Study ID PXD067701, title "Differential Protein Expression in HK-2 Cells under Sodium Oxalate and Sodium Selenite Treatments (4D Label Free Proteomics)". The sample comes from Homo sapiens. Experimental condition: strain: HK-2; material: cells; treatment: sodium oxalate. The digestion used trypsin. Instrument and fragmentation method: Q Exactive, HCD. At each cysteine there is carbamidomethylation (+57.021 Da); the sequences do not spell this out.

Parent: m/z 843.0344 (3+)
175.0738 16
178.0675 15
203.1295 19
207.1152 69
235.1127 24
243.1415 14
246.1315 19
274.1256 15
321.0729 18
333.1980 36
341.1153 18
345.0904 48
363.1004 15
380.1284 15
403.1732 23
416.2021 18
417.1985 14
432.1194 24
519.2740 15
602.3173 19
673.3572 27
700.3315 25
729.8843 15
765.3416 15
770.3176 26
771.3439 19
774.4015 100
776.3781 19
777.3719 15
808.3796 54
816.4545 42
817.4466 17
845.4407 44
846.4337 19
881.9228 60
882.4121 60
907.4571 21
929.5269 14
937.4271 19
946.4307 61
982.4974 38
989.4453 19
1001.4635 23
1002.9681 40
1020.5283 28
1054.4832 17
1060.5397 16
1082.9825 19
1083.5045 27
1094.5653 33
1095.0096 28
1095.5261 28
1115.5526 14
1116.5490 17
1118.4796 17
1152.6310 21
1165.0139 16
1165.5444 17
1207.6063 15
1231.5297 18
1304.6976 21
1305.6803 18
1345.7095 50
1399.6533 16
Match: DSCCLEFSESCGLHAPGTWWK, 0.99
PTMs: only the fixed ones
Chemical formula: C109H155N29O35S3
Precursor mass error: +16.3 ppm
Bonds covered: 11 of 20
Measured neutral mass: 2526.081 Da
Termini: one end was not made by the enzyme
Order not fixed by the main ion series: D1-C3, S8-E9, S10-L13, P16-T18, W20-K21
What each peak is: 175.07 -> a2; 333.20 -> y2; 345.09 -> b3-H2O; 363.10 -> b3; 519.27 -> y3; 602.32 -> y4-H2O; 700.33 -> y12 2+; 774.40 -> y6; 808.38 -> y14 2+; 845.44 -> y7; 881.92 -> y15 2+; 937.43 -> y16-H2O 2+; 946.43 -> y16 2+; 982.50 -> y8; 1002.97 -> y17 2+; 1082.98 -> y18 2+; 1399.65 -> y12